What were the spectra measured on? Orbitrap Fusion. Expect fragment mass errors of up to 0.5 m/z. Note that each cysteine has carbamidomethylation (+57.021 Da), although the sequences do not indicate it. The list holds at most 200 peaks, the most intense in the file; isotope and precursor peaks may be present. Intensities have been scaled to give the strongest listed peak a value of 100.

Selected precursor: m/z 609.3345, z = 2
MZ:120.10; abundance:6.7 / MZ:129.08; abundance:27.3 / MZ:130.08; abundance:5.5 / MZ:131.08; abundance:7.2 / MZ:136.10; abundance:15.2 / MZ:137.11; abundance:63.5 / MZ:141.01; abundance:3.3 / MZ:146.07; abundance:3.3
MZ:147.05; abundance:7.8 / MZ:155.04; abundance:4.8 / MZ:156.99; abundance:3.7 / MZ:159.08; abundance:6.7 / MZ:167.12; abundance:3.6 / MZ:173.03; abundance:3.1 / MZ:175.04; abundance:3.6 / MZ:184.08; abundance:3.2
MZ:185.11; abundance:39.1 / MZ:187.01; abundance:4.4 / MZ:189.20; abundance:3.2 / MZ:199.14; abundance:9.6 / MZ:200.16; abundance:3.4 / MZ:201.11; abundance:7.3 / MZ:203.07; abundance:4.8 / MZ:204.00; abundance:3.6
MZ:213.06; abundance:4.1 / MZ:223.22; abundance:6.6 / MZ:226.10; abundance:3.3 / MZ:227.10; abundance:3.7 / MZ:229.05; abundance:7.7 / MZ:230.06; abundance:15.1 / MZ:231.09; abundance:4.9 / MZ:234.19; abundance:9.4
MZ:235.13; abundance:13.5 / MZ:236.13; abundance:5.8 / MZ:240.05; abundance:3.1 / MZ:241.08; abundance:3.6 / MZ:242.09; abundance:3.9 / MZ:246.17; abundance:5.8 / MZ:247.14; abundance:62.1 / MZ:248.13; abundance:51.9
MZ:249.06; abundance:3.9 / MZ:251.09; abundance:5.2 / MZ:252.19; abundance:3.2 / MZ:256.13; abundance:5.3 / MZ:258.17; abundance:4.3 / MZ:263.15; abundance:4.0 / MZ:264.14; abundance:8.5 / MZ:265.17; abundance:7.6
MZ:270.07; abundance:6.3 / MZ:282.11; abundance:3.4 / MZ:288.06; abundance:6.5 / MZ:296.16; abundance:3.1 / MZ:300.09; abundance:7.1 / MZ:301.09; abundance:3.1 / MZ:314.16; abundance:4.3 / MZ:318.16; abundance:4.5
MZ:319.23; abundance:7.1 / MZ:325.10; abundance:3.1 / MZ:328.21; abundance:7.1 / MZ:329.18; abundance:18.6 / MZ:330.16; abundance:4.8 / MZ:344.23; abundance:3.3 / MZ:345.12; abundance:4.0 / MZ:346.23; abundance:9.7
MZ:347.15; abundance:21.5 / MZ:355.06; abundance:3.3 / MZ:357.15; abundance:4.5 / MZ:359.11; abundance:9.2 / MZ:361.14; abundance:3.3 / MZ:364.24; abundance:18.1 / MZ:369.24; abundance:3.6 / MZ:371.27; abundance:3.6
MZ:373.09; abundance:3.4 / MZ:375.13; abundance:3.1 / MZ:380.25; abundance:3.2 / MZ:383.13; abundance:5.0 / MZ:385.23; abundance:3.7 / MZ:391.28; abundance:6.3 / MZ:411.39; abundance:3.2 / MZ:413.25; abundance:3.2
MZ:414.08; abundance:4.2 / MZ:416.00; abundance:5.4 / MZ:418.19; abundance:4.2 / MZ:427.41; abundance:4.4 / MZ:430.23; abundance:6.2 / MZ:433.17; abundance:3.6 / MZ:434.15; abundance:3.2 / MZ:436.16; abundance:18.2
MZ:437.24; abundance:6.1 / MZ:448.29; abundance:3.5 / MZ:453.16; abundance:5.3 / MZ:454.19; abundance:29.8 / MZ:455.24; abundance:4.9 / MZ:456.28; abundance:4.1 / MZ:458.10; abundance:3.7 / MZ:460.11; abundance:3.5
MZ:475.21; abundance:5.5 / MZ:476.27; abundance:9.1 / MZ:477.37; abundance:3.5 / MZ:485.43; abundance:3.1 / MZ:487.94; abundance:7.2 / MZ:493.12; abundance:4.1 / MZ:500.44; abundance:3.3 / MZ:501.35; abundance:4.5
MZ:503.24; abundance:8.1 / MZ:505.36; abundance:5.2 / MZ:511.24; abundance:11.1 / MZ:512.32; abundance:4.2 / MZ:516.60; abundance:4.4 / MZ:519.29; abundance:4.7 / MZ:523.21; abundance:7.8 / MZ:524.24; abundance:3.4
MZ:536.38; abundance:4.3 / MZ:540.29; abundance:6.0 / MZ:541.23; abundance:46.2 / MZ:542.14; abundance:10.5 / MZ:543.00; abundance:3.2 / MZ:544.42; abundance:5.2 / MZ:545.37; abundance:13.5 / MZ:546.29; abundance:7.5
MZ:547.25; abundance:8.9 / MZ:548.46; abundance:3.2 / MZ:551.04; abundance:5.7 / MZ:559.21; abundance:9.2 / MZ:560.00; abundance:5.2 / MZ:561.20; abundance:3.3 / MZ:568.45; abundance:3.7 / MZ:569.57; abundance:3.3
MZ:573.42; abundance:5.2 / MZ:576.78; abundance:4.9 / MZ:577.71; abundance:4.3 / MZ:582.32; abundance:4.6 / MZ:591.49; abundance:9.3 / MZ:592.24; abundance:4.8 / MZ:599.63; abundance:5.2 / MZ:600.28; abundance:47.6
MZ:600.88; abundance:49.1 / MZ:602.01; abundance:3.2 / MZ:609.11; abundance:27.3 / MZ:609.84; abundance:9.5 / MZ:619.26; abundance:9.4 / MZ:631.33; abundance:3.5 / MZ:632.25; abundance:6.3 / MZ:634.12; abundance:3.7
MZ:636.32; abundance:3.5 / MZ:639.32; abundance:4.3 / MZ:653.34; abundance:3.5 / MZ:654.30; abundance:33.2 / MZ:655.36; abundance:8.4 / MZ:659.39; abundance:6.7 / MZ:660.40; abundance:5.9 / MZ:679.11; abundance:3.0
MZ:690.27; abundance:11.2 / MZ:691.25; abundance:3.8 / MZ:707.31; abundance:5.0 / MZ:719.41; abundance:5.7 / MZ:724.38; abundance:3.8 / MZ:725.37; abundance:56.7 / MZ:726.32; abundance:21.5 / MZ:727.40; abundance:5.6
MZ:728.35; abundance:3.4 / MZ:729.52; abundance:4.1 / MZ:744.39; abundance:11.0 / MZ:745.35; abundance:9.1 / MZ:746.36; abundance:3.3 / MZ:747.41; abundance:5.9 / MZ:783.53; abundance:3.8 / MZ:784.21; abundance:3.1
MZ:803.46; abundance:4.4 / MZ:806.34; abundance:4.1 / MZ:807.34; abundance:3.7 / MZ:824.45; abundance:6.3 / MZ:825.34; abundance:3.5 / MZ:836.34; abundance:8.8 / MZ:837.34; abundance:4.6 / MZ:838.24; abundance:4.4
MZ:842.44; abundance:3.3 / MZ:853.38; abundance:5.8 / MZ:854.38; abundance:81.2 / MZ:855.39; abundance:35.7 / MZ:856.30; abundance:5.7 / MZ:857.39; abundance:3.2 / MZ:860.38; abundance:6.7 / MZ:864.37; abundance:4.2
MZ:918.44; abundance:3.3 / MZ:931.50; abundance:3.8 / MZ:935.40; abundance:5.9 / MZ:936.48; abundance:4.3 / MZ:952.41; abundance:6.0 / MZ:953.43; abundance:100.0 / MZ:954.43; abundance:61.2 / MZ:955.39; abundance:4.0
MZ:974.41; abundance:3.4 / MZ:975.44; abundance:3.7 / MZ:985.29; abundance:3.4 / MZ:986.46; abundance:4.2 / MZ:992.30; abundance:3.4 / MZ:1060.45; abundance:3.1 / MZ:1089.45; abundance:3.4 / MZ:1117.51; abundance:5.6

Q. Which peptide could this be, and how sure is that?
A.
1) QK[Label:13C(6)15N(2)]VEALSPGDR[Label:13C(6)15N(4)] (very strong)

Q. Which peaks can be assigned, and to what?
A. y9 953.43, y8 854.38, b2-H2O 247.14, y9+i 954.43, y7 725.37, p-H2O²⁺ 600.28, y5 541.23, y1 185.11, y8+i 855.39, y6 654.30, y4 454.19, b3-NH3 347.15, y7+i 726.32, y4-H2O 436.16, b3 364.24, y10²⁺ 545.37, y5+i 542.14, b3-H2O 346.23, b4-NH3 476.27, b5-NH3 547.25, y8-H2O 836.34, y6+i 655.36, y5-H2O 523.21, y2 300.09, b6-H2O 659.39, b7-NH3 747.41, b4-H2O 475.21, y7-H2O 707.31, y4+i 455.24, y3 357.15, y6-H2O 636.32, b9 918.44

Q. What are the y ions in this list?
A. y1, y2, y3, y4, y5, y6, y7, y8, y9 and y10.

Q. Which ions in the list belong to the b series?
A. b3 and b9.